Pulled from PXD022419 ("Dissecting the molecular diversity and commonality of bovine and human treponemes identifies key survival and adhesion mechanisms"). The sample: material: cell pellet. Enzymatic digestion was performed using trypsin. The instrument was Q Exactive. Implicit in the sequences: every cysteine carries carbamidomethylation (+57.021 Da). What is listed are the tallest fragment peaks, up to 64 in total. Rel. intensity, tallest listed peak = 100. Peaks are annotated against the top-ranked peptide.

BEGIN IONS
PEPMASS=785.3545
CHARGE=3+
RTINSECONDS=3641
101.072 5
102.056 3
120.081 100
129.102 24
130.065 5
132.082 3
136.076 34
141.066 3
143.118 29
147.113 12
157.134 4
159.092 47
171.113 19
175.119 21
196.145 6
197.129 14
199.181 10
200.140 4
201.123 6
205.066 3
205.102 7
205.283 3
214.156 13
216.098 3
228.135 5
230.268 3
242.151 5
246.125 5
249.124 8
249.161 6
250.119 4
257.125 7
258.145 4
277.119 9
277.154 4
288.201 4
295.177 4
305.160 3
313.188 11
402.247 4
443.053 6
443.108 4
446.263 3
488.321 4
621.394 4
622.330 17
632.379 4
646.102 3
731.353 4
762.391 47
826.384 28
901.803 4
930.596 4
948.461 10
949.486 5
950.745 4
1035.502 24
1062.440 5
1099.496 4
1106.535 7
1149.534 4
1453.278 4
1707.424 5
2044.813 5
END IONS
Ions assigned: 175.12 y1+; 288.20 y2+; 402.25 y3+; 622.33 y5+; 826.38 y7+; 1099.50 y9+; 171.11 b2+; 762.39 y7-CH4SO+; 1035.50 y9-CH4SO+; 1106.54 y10-CH4SO+; 143.12 a2+; 200.14 int NI-CO; 205.07 int GM(ox); 216.10 int SGA; 228.14 int NI; 249.12 int FE-CO; 277.12 int FE; 102.06 immonium E; 120.08 immonium F; 136.08 immonium Y; 159.09 immonium W
Top hit: AVFESGAGSSGSFASWGM(ox)GYNIR
Confidence: very likely
Other possibilities: none
Modified residues: oxidation on M18
Elemental formula: C103H148N28O34S
Calculated monoisotopic mass: 2353.0433 Da
Matched intensity: 62%
Observed mass: 2353.042 Da
Residues the ladder does not order: A1-V2, F3-A14, S15-W16, G17-M18, G19-Y20